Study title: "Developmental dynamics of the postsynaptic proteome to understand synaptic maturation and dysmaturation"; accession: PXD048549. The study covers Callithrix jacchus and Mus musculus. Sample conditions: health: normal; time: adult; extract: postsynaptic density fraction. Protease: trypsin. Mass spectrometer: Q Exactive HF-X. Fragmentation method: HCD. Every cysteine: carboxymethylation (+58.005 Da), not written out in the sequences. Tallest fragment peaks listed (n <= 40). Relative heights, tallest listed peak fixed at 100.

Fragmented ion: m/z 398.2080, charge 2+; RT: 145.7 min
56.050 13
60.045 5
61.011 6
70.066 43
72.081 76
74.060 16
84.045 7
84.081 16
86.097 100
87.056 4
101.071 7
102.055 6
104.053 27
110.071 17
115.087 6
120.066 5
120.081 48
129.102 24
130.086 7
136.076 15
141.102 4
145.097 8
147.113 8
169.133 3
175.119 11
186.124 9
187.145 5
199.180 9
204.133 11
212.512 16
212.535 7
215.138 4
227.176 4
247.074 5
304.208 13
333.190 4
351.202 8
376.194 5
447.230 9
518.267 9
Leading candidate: MDVVFGK, probable, 95%
Mods: none | Theoretical neutral mass: 794.3997 Da | Precursor mass error: +2.2 ppm | Bond coverage: 4 of 6 | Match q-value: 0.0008 | Observed mass: 794.401 Da | Residues whose order the peaks leave open: M1-D2
Fragment annotation: 147.113 y1+, 204.133 y2+, 351.202 y3+, 247.074 b2+, 129.102 y1-H2O+, 130.086 y1-NH3+, 186.124 y2-H2O+, 333.190 y3-H2O+, 72.081 imm(V), 84.081 imm(K-NH3), 104.053 imm(M), 120.081 imm(F)